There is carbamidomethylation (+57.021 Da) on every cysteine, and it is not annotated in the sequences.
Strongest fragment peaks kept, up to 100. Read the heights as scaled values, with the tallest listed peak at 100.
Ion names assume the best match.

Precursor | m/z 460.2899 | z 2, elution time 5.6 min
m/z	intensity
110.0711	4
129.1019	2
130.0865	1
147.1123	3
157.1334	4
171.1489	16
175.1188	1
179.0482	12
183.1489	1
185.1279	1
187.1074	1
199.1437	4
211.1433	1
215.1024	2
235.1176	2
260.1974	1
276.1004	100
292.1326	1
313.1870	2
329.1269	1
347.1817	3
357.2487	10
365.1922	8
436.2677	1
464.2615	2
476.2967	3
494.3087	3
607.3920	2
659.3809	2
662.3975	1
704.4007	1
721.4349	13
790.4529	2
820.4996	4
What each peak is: 147.11 (y1 +K), 260.20 (y2 +L), 357.25 (y3 +P), 494.31 (y4 +H), 607.39 (y5 +L), 721.43 (y6 +N), 820.50 (y7 +V), 199.14 (b2 +VV), 313.19 (b3 +N), 129.10 (y1-H2O), 130.09 (y1-NH3), 476.30 (y4-H2O), 171.15 (a2), 365.19 (int NLH), 464.26 (int VNLH), 110.07 (Imm-H)
Putative peptide: VVNLHPLK
How sure: 0.99
Could also be: none
Modified residues: none
Error: +0.2 ppm
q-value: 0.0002
Residues the ladder does not order: none

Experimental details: Cleavage enzyme: trypsin. MS used: Orbitrap Fusion Lumos.